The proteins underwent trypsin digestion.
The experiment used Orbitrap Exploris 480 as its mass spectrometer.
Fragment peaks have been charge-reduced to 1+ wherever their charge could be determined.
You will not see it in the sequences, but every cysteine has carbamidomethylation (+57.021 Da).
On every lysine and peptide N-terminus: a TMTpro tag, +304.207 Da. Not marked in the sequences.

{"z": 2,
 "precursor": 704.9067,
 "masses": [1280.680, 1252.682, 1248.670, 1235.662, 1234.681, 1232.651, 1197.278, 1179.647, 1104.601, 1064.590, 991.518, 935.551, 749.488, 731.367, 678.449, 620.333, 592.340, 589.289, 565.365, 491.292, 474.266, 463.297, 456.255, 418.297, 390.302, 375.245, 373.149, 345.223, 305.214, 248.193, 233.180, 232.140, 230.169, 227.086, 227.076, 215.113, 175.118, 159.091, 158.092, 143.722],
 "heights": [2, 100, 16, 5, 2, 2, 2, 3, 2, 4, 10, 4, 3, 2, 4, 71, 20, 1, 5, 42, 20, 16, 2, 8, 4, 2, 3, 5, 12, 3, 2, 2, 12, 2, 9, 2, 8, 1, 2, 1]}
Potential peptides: {"LFLAADEIGR": "50%", "LFLAADELGR": "50%"}
The sequence fits with Ile and with Leu.
Peak annotations, assuming the first:
175.118: y1
232.140: y2
345.223: y3
474.266: y4
589.289: y5
731.367: y7
991.518: y9
418.297: b1
565.365: b2
678.449: b3
749.488: b4
935.551: b6
1064.590: b7
158.092: y1-NH3
215.113: y2-NH3
456.255: y4-H2O
390.302: a1
305.214: intact tag